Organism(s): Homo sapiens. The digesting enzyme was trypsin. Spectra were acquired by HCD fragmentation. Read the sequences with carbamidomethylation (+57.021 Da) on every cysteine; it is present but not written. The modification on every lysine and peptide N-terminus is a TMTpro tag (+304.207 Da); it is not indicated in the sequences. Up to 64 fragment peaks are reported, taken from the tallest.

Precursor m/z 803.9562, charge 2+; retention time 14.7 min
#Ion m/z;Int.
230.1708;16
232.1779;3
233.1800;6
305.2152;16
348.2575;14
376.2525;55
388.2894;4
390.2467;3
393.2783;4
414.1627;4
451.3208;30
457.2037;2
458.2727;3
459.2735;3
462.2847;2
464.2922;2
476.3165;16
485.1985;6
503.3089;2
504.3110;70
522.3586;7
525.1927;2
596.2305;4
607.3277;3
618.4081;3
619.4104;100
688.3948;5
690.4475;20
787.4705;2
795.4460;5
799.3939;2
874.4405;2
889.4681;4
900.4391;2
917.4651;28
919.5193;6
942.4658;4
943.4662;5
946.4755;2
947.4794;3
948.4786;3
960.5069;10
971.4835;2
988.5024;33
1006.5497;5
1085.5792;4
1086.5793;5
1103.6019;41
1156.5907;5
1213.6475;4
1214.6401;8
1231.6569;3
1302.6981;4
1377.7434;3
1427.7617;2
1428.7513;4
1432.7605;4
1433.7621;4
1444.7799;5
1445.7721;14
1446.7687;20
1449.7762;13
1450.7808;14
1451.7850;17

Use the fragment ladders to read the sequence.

The 2+ precursor ion, m/z 803.9562, has neutral mass 1605.898 Da.

y ions, from the C-terminus, starting at water plus a proton (19.018):
y1 451.3208: +432.3030 = K(+304.21)
y2 522.3586: +71.0378 = A
y3 619.4104: +97.0518 = P
y4 690.4475: +71.0371 = A
y6 919.5193: +229.0718 = perhaps D + N (order unknown)
y7 1006.5497: +87.0304 = S
y8 1103.6019: +97.0522 = P
y9 1231.6569: +128.0550 = Q
End of the y ladder to MH+: 375.25 = A with the terminal +304.21

b series, N-terminal residue first, counted from a proton (1.007):
b1 376.2525: +375.2452 = A with the terminal +304.21
b2 504.3110: +128.0585 = Q
b4 688.3948: +184.0838 = perhaps P + S (order unknown)
b6 917.4651: +229.0703 = perhaps D + N (order unknown)
b7 988.5024: +71.0373 = A
b9 1156.5907: +168.0883 = perhaps A + P (order unknown)
Beyond the last b ion, up to the whole peptide (MH+, less water): 432.30 = K(+304.21)

Partial sequence: AQPS<229.0703>APAK.

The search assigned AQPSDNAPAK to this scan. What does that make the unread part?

229.0703 = DN (calculated 229.070)
The whole peptide comes to 1605.897 Da, against 1605.898 measured.

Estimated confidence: 0.99
Ions assigned: cleaved tag at 305.2152, a(1) at 348.2575, b(1) at 376.2525, internal-PSDN at 414.1627, y(1) at 451.3208, a(2) at 476.3165, internal-PSDNA at 485.1985, b(2) at 504.3110, y(2) at 522.3586, y(9)-H2O(2+) at 607.3277, y(3) at 619.4104, b(4) at 688.3948, y(4) at 690.4475, y(5)-NH3 at 787.4705, p-NH3(2+) at 795.4460, a(6) at 889.4681, b(6)-NH3 at 900.4391, b(6) at 917.4651, y(6) at 919.5193, a(7) at 960.5069, b(7)-NH3 at 971.4835, b(7) at 988.5024, y(7) at 1006.5497, y(8)-NH3 at 1086.5793, y(8) at 1103.6019, b(9) at 1156.5907, y(9)-H2O at 1213.6475, y(9)-NH3 at 1214.6401, y(9) at 1231.6569